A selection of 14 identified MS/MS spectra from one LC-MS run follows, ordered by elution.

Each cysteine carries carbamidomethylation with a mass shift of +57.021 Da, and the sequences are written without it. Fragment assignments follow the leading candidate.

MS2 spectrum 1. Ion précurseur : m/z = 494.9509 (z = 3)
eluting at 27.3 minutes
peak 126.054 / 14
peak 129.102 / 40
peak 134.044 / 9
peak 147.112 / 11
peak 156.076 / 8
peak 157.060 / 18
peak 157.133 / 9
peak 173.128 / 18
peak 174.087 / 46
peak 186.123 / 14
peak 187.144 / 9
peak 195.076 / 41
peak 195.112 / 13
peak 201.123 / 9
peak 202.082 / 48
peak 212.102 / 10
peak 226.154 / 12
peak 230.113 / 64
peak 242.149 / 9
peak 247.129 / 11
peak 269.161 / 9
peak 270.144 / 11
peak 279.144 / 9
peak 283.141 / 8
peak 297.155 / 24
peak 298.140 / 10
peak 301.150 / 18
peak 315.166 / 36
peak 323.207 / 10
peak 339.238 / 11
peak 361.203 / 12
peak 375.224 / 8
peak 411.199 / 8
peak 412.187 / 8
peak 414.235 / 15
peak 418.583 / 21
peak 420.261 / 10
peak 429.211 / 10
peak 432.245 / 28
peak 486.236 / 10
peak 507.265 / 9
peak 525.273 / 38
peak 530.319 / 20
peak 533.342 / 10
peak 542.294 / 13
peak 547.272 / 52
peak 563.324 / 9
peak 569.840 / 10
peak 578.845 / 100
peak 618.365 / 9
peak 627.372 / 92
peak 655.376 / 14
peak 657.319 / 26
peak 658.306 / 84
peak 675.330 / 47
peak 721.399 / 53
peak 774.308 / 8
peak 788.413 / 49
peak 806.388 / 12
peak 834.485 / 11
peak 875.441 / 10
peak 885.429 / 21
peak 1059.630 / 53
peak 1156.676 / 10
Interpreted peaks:
129.102  y1-H2O
147.112  y1
212.102  b2-H2O
230.113  b2
323.207  int. PPK
339.238  int. PKL
361.203  y7 2+
418.583  y12 3+
420.261  int. PPPK
507.265  y5-H2O
525.273  y5
530.319  y10 2+
533.342  int. PPPKL
569.840  y11-H2O 2+
578.845  y11 2+
618.365  y12-H2O 2+
627.372  y12 2+
721.399  y7
834.485  y8
1059.630  y10
1156.676  y11
Possible identities: {"TQPPPKLPVGPSHK": "99%"}
Modifications: none; Monoisotopic mass: 1481.8354 Da; Protein: NADH dehydrogenase [ubiquinone] 1 alpha subcomplex subunit 7 (NDUFA7, O95182)

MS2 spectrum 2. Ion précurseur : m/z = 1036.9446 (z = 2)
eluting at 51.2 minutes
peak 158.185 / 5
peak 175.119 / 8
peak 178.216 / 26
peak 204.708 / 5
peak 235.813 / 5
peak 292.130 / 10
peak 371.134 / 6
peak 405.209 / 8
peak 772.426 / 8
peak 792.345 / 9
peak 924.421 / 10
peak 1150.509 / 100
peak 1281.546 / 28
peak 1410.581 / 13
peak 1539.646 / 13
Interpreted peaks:
175.119  y1
292.130  int. YQ
405.209  b3
792.345  b6
924.421  y9
1150.509  y11
1281.546  y12
1410.581  y13
1539.646  y14
Possible identities: {"IYQEEEMPESGAGSEFNR": "90%"}
Modifications: none; Monoisotopic mass: 2071.8793 Da; Protein: General transcription factor IIF subunit 1 (GTF2F1, P35269)

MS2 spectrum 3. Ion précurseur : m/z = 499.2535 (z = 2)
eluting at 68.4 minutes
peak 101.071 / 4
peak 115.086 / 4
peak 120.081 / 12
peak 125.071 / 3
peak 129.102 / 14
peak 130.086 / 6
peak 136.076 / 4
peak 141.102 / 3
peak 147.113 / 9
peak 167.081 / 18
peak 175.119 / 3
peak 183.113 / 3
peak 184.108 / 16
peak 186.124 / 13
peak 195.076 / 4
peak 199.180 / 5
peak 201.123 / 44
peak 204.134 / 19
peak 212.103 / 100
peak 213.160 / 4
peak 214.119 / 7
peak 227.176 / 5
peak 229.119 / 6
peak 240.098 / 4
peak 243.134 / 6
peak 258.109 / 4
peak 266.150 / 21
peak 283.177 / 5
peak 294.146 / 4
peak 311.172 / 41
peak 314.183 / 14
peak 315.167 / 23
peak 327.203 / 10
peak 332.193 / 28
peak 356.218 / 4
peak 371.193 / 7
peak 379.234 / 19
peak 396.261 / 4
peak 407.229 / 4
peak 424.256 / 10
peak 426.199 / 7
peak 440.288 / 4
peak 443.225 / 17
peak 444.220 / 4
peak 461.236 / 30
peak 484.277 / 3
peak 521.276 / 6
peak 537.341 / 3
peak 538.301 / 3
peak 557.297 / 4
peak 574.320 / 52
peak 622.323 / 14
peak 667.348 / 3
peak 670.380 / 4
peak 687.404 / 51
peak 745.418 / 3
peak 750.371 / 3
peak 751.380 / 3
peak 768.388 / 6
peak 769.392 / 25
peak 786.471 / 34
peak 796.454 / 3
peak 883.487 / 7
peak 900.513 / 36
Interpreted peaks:
120.081  F immonium
129.102  y1-H2O
130.086  y1-NH3
147.113  y1
201.123  a2
229.119  b2
521.276  y4
622.323  y5
751.380  y6-H2O
769.392  y6
Possible identities: {"DLFTCTIK": "90%"}
Modifications: only the fixed ones; Monoisotopic mass: 996.4950 Da; Protein: Cullin-associated NEDD8-dissociated protein 1 (CAND1, Q86VP6)

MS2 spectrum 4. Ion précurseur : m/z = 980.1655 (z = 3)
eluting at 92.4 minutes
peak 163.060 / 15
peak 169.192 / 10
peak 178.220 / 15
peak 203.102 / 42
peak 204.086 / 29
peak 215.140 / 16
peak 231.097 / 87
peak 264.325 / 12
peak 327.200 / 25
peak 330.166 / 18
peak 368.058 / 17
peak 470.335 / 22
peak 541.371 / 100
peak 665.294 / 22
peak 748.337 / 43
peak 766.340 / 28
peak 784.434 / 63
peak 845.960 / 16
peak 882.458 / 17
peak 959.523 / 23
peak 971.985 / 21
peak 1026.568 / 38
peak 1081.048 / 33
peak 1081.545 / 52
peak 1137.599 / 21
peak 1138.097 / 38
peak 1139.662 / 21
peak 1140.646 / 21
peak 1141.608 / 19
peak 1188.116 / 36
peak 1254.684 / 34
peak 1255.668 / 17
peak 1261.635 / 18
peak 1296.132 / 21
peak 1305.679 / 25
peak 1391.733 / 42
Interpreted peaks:
203.102  a2
215.140  int. TL
231.097  b2
330.166  b3
784.434  y8
959.523  y19 2+
1026.568  y11
1081.048  y21 2+
1081.545  y21 2+ isotope
1137.599  y22 2+
1138.097  y22 2+ isotope
1139.662  y12
1188.116  y23 2+
1254.684  y13
1261.635  y24 2+
1391.733  y14
Possible identities: {"TEVSFTLNEDLANIHDIGGKPASVSAPR": "90%"}
Modifications: none; Monoisotopic mass: 2937.4832 Da; Protein: General transcription factor IIF subunit 2 (GTF2F2, P13984)

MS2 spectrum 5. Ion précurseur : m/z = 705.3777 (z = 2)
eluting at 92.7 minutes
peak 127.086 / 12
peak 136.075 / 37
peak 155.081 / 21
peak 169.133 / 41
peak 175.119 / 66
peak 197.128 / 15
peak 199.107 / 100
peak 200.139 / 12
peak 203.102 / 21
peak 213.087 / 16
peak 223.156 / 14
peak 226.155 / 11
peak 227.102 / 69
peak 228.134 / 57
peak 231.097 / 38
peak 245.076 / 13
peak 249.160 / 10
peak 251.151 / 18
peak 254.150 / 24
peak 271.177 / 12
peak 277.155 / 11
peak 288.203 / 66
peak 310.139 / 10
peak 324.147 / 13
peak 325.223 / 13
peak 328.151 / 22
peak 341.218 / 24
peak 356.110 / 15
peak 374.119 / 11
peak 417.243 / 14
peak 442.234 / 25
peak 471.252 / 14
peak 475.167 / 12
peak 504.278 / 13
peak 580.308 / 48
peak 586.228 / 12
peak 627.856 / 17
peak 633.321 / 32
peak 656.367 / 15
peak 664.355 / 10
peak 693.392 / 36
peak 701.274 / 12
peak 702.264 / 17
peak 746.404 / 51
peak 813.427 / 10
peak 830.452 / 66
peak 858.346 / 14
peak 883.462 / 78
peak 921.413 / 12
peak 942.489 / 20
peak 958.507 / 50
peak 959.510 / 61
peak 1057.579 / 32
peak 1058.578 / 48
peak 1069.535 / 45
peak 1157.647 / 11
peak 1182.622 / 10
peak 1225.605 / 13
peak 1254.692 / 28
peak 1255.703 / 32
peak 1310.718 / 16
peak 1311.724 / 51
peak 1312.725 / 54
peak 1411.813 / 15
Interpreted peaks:
175.119  y1
200.139  a2
228.134  b2
341.218  b3
442.234  y7 2+
504.278  y4
633.321  y5
664.355  b5
746.404  y6
883.462  y7
1069.535  y8
1182.622  y9
Possible identities: {"INLWHLEITDR": "99%"}
Modifications: none; Monoisotopic mass: 1408.7463 Da

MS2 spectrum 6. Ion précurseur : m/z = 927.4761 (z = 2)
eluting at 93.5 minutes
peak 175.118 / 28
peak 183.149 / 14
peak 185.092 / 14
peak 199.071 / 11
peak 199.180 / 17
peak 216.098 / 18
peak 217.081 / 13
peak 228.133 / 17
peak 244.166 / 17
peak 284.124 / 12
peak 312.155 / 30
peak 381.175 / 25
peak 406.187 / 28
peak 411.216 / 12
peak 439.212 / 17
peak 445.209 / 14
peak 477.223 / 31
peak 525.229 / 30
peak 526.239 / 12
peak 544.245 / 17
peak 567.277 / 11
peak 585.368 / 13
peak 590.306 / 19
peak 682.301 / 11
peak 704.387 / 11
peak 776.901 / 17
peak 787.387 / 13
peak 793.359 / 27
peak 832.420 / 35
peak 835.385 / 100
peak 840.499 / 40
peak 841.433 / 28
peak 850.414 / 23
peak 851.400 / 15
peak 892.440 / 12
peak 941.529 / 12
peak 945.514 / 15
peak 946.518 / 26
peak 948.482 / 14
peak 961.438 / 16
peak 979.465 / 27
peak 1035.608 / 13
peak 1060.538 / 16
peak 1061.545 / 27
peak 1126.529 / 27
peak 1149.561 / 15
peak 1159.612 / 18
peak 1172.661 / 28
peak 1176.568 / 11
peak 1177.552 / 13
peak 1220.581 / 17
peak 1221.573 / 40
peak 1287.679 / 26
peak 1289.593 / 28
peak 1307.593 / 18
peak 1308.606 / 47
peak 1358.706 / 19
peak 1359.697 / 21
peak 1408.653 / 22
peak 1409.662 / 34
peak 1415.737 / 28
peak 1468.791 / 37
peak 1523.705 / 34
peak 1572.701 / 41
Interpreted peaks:
175.118  y1
411.216  a4
439.212  b4
567.277  b5
682.301  b6
776.901  y13 2+
1035.608  y9
1172.661  y10
1287.679  y11
1415.737  y12
Possible identities: {"GMLHQDHITFAMLLAR": "90%"}
Modifications: none; Monoisotopic mass: 1852.9440 Da; Protein: Cytoplasmic dynein 1 heavy chain 1 (DYNC1H1, Q14204)

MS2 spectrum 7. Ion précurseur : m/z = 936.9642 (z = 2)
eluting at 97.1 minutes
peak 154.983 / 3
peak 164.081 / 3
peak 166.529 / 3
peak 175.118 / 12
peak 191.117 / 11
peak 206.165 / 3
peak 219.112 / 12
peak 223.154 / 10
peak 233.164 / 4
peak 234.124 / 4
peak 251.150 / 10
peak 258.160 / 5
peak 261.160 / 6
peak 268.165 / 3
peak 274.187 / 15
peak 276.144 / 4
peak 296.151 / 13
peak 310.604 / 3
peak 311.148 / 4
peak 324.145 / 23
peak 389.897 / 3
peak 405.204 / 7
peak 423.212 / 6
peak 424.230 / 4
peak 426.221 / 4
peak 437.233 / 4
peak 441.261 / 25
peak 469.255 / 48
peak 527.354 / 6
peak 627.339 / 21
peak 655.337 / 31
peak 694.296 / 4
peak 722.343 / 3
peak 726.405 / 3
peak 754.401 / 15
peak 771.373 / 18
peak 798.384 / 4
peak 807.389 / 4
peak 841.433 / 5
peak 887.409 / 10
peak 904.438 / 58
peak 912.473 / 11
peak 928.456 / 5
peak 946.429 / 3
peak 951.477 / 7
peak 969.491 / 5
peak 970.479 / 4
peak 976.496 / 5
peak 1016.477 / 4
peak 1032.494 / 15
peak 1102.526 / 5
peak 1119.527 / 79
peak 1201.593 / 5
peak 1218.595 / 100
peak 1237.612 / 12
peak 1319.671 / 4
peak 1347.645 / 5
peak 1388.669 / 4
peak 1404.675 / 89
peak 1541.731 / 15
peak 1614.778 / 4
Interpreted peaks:
175.118  y1
191.117  a2
219.112  b2
223.154  int. IH-CO
233.164  int. FI-CO
251.150  int. IH
261.160  int. FI
274.187  y2
296.151  int. HW-CO
324.145  int. HW
423.212  int. HWV
441.261  a4
469.255  b4
627.339  a5
655.337  b5
694.296  y5
726.405  a6
754.401  b6
771.373  y12 2+
807.389  y6
841.433  b7
887.409  y7-NH3
904.438  y7
928.456  precursor-NH3 2+
951.477  b8-H2O
969.491  b8
1032.494  y8
1119.527  y9
1218.595  y10
1404.675  y11
1541.731  y12
Possible identities: {"AFIHWVSQPLMCEVR": "99%"}
Modifications: only the fixed ones; Monoisotopic mass: 1871.9175 Da; Protein: Glutamine--tRNA ligase (QARS1, P47897)

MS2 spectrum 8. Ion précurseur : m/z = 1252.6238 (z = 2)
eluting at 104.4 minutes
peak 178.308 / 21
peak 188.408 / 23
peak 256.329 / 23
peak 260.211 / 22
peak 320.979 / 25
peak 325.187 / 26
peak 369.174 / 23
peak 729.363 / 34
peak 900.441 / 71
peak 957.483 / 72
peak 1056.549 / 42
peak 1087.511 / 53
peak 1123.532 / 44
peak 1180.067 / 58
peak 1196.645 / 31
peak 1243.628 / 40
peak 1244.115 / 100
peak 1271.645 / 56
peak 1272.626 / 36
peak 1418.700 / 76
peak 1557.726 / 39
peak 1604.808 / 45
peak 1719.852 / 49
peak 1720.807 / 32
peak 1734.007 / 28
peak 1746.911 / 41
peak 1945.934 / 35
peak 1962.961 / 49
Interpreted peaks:
325.187  b3-NH3
900.441  b9
957.483  y8
1056.549  y9
1087.511  b20 2+
1180.067  y22-NH3 2+
1243.628  precursor-H2O 2+
1244.115  precursor-NH3 2+
1271.645  y11
1418.700  y12
1604.808  y14
1719.852  y15
1962.961  y18
Possible identities: {"KVNAEGSVDSVFSQVCTHLDALK": "90%"}
Modifications: only the fixed ones; Monoisotopic mass: 2503.2377 Da; Protein: Adenylate kinase isoenzyme 1 (AK1, P00568)

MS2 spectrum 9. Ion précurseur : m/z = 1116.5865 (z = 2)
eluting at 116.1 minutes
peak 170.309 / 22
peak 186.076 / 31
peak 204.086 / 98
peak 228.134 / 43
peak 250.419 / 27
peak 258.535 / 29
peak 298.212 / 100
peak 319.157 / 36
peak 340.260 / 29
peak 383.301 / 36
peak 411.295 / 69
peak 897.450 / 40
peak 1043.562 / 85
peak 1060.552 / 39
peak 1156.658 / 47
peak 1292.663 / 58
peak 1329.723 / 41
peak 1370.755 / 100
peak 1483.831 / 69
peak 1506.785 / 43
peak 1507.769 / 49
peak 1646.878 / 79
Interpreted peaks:
228.134  b2
319.157  y3
1043.562  y10
1156.658  y11
1370.755  y13
1483.831  y14
1646.878  y15
Possible identities: {"INTQEYLDVLGRPMVLAGDK": "90%"}
Modifications: none; Monoisotopic mass: 2231.1620 Da; Protein: Voltage-dependent calcium channel subunit alpha-2/delta-1 (CACNA2D1, P54289)

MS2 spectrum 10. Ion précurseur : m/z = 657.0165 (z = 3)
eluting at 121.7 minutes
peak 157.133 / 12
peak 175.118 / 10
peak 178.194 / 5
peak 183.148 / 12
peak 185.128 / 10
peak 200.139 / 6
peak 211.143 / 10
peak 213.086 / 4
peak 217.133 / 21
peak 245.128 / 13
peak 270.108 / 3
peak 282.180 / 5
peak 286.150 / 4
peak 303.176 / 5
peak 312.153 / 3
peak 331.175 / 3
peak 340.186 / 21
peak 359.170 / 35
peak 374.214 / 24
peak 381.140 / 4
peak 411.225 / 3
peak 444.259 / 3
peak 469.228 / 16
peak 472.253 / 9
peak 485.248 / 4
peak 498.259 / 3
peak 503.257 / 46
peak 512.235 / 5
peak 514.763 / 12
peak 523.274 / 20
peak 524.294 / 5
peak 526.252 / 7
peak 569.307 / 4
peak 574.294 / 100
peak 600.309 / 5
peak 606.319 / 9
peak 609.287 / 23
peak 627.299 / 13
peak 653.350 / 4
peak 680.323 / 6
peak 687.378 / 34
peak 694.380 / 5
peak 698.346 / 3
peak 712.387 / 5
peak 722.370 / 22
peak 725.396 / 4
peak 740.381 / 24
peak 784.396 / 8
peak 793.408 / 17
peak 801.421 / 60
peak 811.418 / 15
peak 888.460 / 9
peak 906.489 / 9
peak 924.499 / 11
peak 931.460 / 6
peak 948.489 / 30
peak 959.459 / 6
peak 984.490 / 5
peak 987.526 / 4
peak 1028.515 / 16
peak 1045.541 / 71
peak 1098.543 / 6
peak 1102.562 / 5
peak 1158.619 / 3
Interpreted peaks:
157.133  a2
175.118  y1
183.148  int. PL-CO
185.128  b2
211.143  int. PL
217.133  int. PF-CO
245.128  int. PF
282.180  b3
286.150  y2-NH3
303.176  y2
340.186  int. PLE
359.170  int. PFN
374.214  y3
411.225  int. APLE
469.228  int. PLEE
472.253  int. LPFN
485.248  y4-H2O
503.257  y4
514.763  y9-NH3 2+
523.274  y9 2+
526.252  int. PLEEG
574.294  y5
627.299  int. PLEEGT
653.350  b6
687.378  y6
784.396  y7-NH3
793.408  b8-H2O
801.421  y7
811.418  b8
906.489  b9-H2O
924.499  b9
931.460  y8-NH3
948.489  y8
1028.515  y9-NH3
1045.541  y9
1158.619  y10
Possible identities: {"IAPLEEGTLPFNLAEAQR": "99%"}
Modifications: none; Monoisotopic mass: 1968.0316 Da; Protein: Electrogenic aspartate/glutamate antiporter SLC25A13, mitochondrial (SLC25A13, Q9UJS0)

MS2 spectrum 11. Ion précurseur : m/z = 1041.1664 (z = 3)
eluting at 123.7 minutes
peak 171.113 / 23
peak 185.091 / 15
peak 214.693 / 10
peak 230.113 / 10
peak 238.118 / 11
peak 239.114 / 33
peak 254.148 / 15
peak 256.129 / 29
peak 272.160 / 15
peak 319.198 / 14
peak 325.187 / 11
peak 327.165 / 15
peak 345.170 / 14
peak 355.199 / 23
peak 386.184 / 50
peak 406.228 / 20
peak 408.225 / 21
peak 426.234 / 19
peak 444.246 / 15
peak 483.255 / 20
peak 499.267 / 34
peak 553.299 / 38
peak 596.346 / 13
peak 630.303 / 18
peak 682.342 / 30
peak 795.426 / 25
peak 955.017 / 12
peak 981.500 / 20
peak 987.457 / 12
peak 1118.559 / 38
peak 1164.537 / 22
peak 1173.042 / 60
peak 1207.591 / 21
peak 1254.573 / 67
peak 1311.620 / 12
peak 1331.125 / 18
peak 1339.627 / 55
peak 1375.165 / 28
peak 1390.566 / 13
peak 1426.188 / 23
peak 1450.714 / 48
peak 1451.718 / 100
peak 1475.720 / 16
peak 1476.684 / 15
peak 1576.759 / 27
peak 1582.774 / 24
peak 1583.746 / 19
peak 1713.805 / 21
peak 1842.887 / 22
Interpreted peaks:
171.113  b2
230.113  int. TAG
254.148  b3-H2O
272.160  b3
319.198  y3
355.199  b4-H2O
406.228  y4
426.234  b5-H2O
444.246  b5
483.255  b6-H2O
553.299  y5
596.346  b7-H2O
682.342  y6
795.426  y7
981.500  y8
987.457  y16 2+
1118.559  y9
1164.537  y20-NH3 2+
1173.042  y20 2+
1254.573  y21 2+
1331.125  y23-NH3 2+
1339.627  y23 2+
1375.165  y24 2+
1475.720  y12
1576.759  y13
1713.805  y14
1842.887  y15
Possible identities: {"VATTAGLYGSNLMEHTEIDHWLEFSATK": "99%"}
Modifications: none; Monoisotopic mass: 3120.4863 Da; Protein: Bifunctional glutamate/proline--tRNA ligase (EPRS1, P07814)
Probably mixed in: THFLMPFPVNYVGECIR, 2+, precursor 1040.51. Ions: b2 239.114, b3 386.184, b4 499.267, b5 630.303, y12 1450.714

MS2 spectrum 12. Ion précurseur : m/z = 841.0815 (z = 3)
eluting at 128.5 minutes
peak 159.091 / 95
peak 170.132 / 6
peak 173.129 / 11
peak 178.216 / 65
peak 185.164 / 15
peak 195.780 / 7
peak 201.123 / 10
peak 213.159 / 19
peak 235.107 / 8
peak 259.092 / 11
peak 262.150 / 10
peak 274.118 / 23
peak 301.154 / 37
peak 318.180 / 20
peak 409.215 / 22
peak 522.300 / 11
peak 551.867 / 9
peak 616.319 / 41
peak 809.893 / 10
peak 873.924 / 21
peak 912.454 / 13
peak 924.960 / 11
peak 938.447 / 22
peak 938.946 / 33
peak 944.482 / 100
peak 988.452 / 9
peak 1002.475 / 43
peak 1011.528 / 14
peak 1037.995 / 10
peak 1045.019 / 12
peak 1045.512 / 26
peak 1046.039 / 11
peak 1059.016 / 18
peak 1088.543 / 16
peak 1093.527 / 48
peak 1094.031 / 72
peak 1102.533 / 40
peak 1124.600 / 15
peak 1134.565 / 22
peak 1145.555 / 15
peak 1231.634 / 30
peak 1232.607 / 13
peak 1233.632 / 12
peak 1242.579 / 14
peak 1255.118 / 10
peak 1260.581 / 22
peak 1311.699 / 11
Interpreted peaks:
159.091  W immonium
173.129  a2
201.123  b2
259.092  int. EE
274.118  int. SW
318.180  y2
873.924  b14 2+
938.447  b15 2+
938.946  b15 2+ isotope
944.482  b8
1002.475  b16 2+
1059.016  b17 2+
1093.527  b18-H2O 2+
1094.031  b18-H2O 2+ isotope
1102.533  b18 2+
Possible identities: {"SIDRPFIDPQRYEEEQLSWL": "90%"}
Modifications: none; Monoisotopic mass: 2520.2285 Da; Protein: Vacuolar protein sorting-associated protein 18 homolog (VPS18, Q9P253)

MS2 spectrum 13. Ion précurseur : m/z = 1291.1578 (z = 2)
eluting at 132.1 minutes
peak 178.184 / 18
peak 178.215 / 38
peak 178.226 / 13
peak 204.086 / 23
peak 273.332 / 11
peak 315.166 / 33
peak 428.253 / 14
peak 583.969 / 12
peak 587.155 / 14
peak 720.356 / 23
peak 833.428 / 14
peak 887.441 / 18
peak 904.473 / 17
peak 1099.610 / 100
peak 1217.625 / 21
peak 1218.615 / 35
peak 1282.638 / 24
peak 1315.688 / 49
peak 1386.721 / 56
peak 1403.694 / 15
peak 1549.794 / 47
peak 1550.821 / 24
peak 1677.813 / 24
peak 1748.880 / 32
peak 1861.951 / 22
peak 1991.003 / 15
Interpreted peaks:
315.166  b3
428.253  b4
720.356  b6
833.428  b7
887.441  b8-NH3
904.473  b8
1099.610  y9
1282.638  precursor-NH3 2+
1315.688  y11
1386.721  y12
1549.794  y13
1677.813  y14
1748.880  y15
1861.951  y16
1991.003  y17
Possible identities: {"TNVLYELAQYASEPSEQELLRK": "90%"}
Modifications: none; Monoisotopic mass: 2580.3071 Da; Protein: NADPH--cytochrome P450 reductase (POR, P16435)

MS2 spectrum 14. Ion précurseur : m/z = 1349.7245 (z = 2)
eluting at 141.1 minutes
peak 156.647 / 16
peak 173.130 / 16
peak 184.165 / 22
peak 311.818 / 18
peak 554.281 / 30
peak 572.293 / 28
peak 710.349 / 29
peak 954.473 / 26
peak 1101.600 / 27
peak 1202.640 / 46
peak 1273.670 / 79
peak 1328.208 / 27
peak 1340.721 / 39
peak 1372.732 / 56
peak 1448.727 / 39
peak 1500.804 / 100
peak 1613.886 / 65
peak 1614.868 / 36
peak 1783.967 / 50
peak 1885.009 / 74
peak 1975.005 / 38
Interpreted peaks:
173.130  a2
554.281  b5-H2O
572.293  b5
954.473  b9-H2O
1101.600  y9
1202.640  y10
1273.670  y11
1340.721  precursor-H2O 2+
1372.732  y12
1500.804  y13
1613.886  y14
1783.967  y16
1885.009  y17
Possible identities: {"TVEELLETGLIQVATKEEELNAIR": "90%"}
Modifications: none; Monoisotopic mass: 2697.4436 Da; Protein: Kinectin (KTN1, Q86UP2)

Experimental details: Taxon: Homo sapiens. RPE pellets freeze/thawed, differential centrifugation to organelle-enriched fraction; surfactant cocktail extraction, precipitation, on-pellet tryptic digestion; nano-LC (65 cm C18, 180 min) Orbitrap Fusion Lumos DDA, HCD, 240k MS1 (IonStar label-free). Experimental condition: material: retinal pigment epithelium, organelle-enriched fraction; clinical group: early AMD (Minnesota Grading System stage 2). For digestion, trypsin was used. Instrument used: Orbitrap Fusion Lumos.